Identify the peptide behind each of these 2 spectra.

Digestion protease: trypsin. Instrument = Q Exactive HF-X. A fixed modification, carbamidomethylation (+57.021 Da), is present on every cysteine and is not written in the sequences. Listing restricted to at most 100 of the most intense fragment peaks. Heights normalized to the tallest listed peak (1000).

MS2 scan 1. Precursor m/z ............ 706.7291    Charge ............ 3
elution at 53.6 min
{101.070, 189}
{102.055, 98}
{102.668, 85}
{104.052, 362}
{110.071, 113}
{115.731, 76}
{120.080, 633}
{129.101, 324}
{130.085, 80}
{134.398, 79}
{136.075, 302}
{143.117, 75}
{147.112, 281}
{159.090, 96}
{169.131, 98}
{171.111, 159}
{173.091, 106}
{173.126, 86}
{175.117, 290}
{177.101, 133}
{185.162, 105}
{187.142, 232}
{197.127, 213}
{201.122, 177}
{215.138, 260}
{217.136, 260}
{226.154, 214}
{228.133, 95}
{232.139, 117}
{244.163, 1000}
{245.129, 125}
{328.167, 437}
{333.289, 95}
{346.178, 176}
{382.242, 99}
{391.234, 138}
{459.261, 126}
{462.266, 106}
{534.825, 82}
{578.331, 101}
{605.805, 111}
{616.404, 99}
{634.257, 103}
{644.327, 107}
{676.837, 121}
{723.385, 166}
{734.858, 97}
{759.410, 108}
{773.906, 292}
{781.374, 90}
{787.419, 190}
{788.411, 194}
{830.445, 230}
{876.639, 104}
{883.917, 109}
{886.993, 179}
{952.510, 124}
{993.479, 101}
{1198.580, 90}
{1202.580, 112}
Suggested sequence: LVMLLTGTDNIRDVIAFPK via the M+2 peak (prob. 0.90)
Formula: C96H162N24O27S
Explained intensity: 42%
Neutral mass: 2117.165 Da (M+2 peak)
Assignments: 104.052 imm. M, 120.080 imm. F, 129.101 y1-H2O, 130.085 y1-NH3, 147.112 y1, 185.162 a2, 226.154 y2-H2O, 244.163 y2, 391.234 y3, 459.261 int(MLLT), 462.266 y4, 578.331 y10-NH3^2+, 723.385 y13^2+, 773.906 y14^2+, 830.445 y15^2+, 886.993 y16^2+, 952.510 y17^2+

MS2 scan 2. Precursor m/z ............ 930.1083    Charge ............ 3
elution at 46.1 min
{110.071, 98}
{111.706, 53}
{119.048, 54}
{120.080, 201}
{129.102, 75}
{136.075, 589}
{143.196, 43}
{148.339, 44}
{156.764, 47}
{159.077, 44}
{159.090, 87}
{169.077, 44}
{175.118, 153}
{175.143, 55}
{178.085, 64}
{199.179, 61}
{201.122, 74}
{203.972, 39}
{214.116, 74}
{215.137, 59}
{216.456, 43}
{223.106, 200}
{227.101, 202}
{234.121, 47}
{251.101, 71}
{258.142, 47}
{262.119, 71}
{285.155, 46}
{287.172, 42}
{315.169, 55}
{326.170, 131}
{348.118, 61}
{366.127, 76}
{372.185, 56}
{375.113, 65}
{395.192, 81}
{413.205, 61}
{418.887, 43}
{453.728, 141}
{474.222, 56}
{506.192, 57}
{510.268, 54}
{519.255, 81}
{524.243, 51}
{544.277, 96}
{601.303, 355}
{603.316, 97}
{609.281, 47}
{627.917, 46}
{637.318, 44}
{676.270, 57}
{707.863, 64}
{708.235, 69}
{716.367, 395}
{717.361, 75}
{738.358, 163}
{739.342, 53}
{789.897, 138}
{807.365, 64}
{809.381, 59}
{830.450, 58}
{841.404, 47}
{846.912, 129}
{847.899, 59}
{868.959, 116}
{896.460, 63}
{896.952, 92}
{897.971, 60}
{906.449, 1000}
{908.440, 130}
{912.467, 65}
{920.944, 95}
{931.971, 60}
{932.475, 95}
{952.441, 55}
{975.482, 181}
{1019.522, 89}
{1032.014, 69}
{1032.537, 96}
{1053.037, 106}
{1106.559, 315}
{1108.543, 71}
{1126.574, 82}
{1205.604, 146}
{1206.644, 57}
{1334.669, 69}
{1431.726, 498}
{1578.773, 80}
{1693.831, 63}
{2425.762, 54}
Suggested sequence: YSDN[Deamidated]GSTLSAVNFPEVSLPAHGPNASR (prob. 0.95)
Formula: C120H182N34O43
Explained intensity: 69%
Neutral mass: 2787.303 Da
Assignments: 110.071 imm. H, 120.080 imm. F, 136.075 imm. Y, 159.077 int(SA), 175.118 y1, 201.122 int(LS), 214.116 int(VN), 215.137 int(TL), 223.106 a2, 227.101 int(PE), 234.121 int(NF-CO), 251.101 b2, 258.142 int(SAV), 262.119 int(NF), 285.155 int(AVN), 315.169 y3-H2O, 326.170 int(PEV), 348.118 b3-H2O, 366.127 b3, 372.185 int(SAVN), 375.113 int(SDN[Deamidated]G), 453.728 y9^2+, 510.268 y10^2+, 544.277 y5, 601.303 y6, 603.316 y12^2+, 707.863 y14-NH3^2+, 708.235 b7-H2O, 716.367 y14^2+, 738.358 y7, 789.897 y15^2+, 809.381 y8, 846.912 y16^2+, 896.460 y17^2+, 906.449 y9, 931.971 y18^2+, 932.475 y18^2+ isotope, 975.482 y19^2+, 1019.522 y10, 1032.014 y20^2+, 1106.559 y11, 1334.669 y13, 1431.726 y14, 1578.773 y15